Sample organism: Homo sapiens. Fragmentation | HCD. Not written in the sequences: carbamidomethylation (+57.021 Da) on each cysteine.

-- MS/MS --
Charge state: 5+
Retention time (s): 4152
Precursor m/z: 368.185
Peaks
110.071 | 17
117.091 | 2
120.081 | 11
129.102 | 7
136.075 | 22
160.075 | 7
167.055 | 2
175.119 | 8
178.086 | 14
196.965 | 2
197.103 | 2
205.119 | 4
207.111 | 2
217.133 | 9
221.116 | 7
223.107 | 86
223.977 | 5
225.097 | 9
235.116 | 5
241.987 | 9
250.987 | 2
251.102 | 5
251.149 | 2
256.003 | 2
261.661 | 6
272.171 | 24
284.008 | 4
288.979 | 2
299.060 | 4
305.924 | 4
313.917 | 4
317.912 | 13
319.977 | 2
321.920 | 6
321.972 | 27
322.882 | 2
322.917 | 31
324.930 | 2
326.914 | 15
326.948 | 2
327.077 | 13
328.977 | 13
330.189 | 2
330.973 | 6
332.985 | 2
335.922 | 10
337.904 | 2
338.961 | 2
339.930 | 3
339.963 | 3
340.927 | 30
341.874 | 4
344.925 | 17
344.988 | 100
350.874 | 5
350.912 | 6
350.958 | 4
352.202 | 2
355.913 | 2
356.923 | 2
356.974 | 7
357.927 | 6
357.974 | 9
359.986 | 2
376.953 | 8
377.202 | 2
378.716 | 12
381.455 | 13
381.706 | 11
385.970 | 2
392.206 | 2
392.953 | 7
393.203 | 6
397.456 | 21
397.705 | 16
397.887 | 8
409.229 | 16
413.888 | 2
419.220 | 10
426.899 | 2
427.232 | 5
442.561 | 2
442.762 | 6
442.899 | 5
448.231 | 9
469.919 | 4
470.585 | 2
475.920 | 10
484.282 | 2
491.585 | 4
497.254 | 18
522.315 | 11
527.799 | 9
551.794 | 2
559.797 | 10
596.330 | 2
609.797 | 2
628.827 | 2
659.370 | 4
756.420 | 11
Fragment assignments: y(1) at 175.12; y(2) at 272.17; y(3) at 409.23; y(3)++ at 205.12; y(4) at 522.32; y(4)++ at 261.66; y(5) at 659.37; y(5)++ at 330.19; y(6) at 756.42; y(6)++ at 378.72; y(7)++ at 442.76; y(9)++ at 559.80; y(10)+++ at 419.22; y(11)+++ at 448.23; y(12)+++ at 497.25; b(2) at 251.10; y(3)-NH3 at 392.21; y(9)-CH4SO++ at 527.80; a(2) at 223.11; H immonium at 110.07; F immonium at 120.08; Y immonium at 136.08
Sequences that fit:
1. SYPFSHSM(ox)KPHLHPR, firm
Mods: oxidation on M8
Formula: C83H121N25O21S
Theoretical neutral mass: 1835.8890 Da
Bond coverage: 12 of 14
Protein match: Lysozyme g-like protein 2 (LYG2, Q86SG7)
Protein's organism: Homo sapiens
Observed mass: 1835.889 Da